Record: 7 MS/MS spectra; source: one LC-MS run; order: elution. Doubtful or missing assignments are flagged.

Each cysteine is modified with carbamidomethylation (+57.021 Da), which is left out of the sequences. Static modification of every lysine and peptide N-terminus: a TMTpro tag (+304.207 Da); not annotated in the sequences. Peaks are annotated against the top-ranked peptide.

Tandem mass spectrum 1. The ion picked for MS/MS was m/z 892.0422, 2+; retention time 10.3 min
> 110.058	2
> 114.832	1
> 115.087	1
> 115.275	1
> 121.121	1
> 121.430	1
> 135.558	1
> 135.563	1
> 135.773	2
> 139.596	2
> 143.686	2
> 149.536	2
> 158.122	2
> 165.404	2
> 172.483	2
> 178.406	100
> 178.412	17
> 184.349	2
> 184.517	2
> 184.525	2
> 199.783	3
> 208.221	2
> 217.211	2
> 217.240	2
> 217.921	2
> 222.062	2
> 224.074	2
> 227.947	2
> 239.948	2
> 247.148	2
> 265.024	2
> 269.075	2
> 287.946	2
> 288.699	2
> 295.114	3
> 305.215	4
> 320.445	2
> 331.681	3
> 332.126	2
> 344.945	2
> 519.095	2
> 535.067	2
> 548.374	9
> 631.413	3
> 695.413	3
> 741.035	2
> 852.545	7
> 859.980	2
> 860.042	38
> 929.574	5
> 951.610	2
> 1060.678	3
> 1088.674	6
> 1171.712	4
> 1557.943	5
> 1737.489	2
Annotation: 860.042 prec-CH4SO²⁺, 548.374 y2, 852.545 b2, 1088.674 b4, 305.215 whole tag, 1171.712 b5-CH4SO, 1060.678 a4, 631.413 y3-CH4SO, 695.413 y3, 951.610 b3
Candidates:
- KDVHM(ox)PK (90%)

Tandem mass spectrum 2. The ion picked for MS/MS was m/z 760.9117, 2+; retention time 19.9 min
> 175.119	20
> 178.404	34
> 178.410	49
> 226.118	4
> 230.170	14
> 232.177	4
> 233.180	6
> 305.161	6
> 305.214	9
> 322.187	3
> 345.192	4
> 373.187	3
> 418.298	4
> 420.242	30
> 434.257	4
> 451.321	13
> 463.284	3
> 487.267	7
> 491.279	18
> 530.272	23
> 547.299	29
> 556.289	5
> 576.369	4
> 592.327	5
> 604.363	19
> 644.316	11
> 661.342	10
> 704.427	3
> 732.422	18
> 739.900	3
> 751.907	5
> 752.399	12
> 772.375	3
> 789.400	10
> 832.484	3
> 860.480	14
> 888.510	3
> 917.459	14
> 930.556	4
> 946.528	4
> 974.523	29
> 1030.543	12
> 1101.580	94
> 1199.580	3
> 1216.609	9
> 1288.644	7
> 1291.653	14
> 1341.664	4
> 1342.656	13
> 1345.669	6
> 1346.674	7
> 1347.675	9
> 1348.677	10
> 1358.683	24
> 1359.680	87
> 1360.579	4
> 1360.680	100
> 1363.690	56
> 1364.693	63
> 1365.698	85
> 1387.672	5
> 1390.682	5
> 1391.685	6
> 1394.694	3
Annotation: 1101.580 y10, 420.242 b1, 547.299 y5, 974.523 b6, 530.272 y5-NH3, 175.119 y1, 604.363 b3, 732.422 b4, 491.279 b2, 917.459 y8, 860.480 b5, 752.399 prec-NH3²⁺, 1030.543 y9, 644.316 y6-NH3, 661.342 y6, 789.400 y7, 305.214 whole tag, 305.161 y2-NH3, 751.907 prec-H2O²⁺, 226.118 PGA internal, 946.528 a6, 576.369 a3, 373.187 PGAF internal, 322.187 y2, 832.484 a5, 704.427 a4, 772.375 y7-NH3, 463.284 a2
Candidates:
- DALQQNPGAFR (99%)

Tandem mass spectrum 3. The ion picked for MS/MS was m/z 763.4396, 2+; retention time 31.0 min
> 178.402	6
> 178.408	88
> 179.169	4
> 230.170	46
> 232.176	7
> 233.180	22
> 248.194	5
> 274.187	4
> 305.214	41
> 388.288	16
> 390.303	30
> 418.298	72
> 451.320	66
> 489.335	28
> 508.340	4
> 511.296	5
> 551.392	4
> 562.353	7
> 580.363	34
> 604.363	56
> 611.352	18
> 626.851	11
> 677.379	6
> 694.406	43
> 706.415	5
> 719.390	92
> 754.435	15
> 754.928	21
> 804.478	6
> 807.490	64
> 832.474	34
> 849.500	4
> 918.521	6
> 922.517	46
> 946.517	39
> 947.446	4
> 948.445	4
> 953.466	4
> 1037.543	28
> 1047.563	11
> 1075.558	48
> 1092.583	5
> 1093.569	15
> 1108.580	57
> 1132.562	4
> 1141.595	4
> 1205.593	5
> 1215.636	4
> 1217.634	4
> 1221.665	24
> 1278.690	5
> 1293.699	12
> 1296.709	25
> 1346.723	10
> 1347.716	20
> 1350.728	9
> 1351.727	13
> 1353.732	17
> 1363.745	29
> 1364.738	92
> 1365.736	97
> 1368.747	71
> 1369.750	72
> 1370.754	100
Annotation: 719.390 b4, 418.298 b1, 451.320 y1, 807.490 y4, 1108.580 y7, 604.363 b3, 1075.558 b7, 922.517 y5, 694.406 y3, 305.214 whole tag, 946.517 b6, 832.474 b5, 580.363 y2, 390.303 a1, 1037.543 y6, 489.335 b2, 754.928 prec-NH3²⁺, 754.435 prec-H2O²⁺, 1047.563 a7, 562.353 y2-H2O, 804.478 a5, 918.521 a6, 677.379 y3-NH3
Candidates:
- LADDLNEK (99%)

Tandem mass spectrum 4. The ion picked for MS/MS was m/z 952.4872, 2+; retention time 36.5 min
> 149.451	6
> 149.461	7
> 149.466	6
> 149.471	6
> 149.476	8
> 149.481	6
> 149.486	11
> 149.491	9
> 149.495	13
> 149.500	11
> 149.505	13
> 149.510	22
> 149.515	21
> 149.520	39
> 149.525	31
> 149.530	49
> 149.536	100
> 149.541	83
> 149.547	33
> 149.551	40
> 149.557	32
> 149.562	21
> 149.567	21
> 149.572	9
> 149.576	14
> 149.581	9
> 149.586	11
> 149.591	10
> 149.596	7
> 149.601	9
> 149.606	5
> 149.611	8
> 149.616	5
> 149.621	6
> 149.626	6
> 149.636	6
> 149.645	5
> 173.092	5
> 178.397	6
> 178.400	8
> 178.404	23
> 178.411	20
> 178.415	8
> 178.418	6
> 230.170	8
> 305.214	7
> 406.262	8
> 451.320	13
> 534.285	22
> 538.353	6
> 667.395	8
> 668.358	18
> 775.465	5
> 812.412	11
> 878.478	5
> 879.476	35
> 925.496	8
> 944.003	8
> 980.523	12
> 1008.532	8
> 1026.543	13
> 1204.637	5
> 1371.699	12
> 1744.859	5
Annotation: 534.285 b2, 451.320 y1, 305.214 whole tag
Candidates:
- NDPFVVDCSDK (60%)

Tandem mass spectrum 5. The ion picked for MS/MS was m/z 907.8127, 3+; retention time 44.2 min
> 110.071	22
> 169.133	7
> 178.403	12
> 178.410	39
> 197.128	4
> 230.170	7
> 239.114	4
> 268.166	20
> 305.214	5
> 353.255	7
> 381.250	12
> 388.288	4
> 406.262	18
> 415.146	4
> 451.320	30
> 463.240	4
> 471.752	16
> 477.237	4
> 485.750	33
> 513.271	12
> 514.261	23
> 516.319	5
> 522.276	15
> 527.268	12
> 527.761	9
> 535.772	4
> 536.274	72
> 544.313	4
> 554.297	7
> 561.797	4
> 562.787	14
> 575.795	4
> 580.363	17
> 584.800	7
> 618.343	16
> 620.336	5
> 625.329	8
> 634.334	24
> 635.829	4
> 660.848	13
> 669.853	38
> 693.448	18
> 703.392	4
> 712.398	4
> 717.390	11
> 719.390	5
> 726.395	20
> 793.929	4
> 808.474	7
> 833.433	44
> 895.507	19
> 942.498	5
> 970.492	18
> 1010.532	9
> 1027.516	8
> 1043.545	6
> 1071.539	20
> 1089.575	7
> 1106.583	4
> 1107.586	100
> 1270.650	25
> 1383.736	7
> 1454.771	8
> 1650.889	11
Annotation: 1107.586 y7, 536.274 b7²⁺, 833.433 b5, 669.853 b10²⁺, 485.750 b6²⁺, 451.320 y1, 1270.650 y8, 634.334 b9²⁺, 110.071 Imm-H, 1071.539 b7, 726.395 b11²⁺, 268.166 PVA internal, 895.507 y5, 970.492 b6, 693.448 y3, 406.262 b1, 580.363 y2, 618.343 b3, 660.848 b10-H2O²⁺, 527.268 b7-H2O²⁺, 381.250 PVAL internal, 717.390 b11-H2O²⁺, 1650.889 y12, 527.761 b7-NH3²⁺, 1010.532 y6, 1454.771 y10, 625.329 b9-H2O²⁺, 554.297 y7²⁺, 1383.736 y9, 169.133 PV-CO internal, 808.474 y4, 1089.575 y7-H2O, 584.800 b8²⁺, 1043.545 y16-H2O²⁺, 719.390 b4, 305.214 whole tag, 942.498 a6, 544.313 PVALY internal, 635.829 y8²⁺, 575.795 b8-H2O²⁺, 197.128 PV internal, 239.114 HT internal, 477.237 b6-NH3²⁺, 415.146 PDSD internal
Candidates:
- TPDTNHTPVALYPDSDLEK (99%)

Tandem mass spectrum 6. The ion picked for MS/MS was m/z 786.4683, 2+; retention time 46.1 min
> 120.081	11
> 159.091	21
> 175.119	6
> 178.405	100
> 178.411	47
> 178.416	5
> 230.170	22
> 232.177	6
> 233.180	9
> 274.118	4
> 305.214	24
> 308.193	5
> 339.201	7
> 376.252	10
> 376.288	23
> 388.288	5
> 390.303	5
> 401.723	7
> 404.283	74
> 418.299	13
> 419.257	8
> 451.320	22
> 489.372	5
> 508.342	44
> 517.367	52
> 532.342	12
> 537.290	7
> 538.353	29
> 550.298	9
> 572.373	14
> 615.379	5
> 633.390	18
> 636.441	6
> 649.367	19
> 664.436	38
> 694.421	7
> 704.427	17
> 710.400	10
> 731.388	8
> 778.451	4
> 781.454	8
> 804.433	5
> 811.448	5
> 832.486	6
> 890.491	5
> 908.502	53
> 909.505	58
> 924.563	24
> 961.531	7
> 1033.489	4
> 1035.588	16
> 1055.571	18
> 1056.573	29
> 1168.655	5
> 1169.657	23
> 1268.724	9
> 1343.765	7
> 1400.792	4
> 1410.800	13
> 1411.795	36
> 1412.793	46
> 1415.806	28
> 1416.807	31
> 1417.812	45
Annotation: 404.283 b1, 909.505 y6 iso1, 908.502 y6, 517.367 b2, 664.436 b3, 538.353 y2, 305.214 whole tag, 376.288 a1, 451.320 y1, 1055.571 y7, 120.081 Imm-F, 710.400 y4, 636.441 a3, 1168.655 y8, 890.491 y6-H2O, 811.448 y5, 489.372 a2
Candidates:
- VIFPTGDSK (99%)

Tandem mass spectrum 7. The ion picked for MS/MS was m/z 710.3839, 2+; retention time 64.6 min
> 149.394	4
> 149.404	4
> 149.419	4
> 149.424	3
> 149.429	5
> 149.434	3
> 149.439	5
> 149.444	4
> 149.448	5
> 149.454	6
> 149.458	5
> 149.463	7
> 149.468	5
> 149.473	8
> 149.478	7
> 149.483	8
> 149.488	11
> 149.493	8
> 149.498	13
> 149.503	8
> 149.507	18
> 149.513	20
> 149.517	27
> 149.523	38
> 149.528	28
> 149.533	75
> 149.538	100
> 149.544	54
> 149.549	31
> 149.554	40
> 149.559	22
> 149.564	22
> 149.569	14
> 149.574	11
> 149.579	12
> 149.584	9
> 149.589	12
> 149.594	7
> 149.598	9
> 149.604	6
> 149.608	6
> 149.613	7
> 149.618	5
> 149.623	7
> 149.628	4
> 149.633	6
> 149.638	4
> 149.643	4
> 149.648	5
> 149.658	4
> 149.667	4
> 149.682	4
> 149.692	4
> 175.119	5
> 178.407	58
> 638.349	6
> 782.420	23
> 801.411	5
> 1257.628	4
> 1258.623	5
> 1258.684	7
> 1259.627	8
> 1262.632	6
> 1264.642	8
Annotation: 782.420 y6, 638.349 b3, 801.411 b4, 175.119 y1
Candidates:
- AFDYPSLFR (90%)

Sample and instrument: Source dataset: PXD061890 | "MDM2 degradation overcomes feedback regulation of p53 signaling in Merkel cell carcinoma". Origin (species): Homo sapiens. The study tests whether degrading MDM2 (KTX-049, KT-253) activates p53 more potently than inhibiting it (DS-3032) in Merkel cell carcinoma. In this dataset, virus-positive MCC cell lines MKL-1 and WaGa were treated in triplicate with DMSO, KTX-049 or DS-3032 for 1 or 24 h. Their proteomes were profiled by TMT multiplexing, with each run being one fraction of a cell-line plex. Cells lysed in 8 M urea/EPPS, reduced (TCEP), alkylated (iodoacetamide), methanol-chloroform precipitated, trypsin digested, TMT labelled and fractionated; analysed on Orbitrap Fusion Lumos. Protein digestion was performed with trypsin. Tandem mass spectra were obtained on Orbitrap Fusion Lumos by means of HCD fragmentation.